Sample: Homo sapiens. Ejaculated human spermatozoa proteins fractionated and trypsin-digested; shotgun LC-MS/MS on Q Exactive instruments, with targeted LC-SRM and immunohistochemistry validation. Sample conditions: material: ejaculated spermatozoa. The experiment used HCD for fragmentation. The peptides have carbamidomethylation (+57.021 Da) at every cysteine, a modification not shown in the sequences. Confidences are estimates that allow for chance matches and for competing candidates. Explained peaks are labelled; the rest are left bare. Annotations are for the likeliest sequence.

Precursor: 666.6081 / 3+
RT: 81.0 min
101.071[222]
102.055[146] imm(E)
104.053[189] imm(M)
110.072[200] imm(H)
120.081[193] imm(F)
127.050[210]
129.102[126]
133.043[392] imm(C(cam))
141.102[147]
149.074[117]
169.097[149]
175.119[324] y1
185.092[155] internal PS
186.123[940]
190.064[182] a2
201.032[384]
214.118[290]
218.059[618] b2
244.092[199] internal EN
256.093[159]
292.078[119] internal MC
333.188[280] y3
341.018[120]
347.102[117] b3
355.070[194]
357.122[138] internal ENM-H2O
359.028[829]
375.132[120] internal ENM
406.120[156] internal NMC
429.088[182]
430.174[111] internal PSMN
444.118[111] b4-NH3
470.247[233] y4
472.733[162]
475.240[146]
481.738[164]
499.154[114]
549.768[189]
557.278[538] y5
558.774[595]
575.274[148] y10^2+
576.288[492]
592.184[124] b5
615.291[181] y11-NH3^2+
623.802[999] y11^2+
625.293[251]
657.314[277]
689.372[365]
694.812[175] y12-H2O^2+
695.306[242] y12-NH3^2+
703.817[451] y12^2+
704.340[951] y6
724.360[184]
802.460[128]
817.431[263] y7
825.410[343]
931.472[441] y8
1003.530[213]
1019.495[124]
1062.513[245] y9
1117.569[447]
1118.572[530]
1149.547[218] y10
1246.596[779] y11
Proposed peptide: GCENMCPSMNLFSHGTR [99%]
Molecular formula: C79H124N26O27S4; Backbone bonds with an ion: 13 of 16; Protein's organism: Homo sapiens; Order not fixed by the main ion series: G1-C2, N4-M5, G15-T16